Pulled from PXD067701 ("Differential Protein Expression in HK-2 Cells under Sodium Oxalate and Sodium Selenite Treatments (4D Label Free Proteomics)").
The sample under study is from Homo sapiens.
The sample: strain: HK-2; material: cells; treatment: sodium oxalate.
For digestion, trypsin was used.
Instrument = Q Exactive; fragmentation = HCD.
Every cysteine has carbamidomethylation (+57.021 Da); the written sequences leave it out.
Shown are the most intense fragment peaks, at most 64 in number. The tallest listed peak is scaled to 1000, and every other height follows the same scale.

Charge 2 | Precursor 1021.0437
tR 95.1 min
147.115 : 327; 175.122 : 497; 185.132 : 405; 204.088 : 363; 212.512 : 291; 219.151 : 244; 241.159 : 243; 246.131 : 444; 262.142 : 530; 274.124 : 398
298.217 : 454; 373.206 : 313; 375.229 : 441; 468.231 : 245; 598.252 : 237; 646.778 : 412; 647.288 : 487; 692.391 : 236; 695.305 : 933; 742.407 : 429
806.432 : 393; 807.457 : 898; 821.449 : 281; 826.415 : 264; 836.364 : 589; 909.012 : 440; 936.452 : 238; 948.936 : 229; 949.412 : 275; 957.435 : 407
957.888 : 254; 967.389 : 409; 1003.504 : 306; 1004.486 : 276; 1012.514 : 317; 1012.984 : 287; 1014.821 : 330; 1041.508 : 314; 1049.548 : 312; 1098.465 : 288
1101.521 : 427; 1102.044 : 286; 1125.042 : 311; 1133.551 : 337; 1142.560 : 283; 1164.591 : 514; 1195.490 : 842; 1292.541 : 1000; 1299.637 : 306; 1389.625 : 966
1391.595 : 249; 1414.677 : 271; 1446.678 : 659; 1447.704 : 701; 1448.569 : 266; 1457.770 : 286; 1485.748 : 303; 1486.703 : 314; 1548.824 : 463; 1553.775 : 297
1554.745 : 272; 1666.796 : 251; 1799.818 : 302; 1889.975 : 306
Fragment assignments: [(147.115, "y1"), (262.142, "y2"), (375.229, "y3"), (692.391, "y6"), (742.407, "b8"), (821.449, "y7"), (936.452, "y8"), (1012.514, "prec-17(2+)"), (1049.548, "y9"), (1299.637, "y11"), (1414.677, "y12"), (1553.775, "b15")]
First choice: KLGGSLADSYLDEGFLLDK
Conf.: confident, 99%
Competing matches: none in contention
PTMs: none
Formula: C92H145N21O31
Monoisotopic mass: 2040.0415 Da
Mass error: +15.3 ppm
Bond coverage: 10 of 18
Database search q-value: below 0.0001
Source protein: T-complex protein 1 subunit beta (CCT2, P78371)
Protein positions: 204-222
Organism: Homo sapiens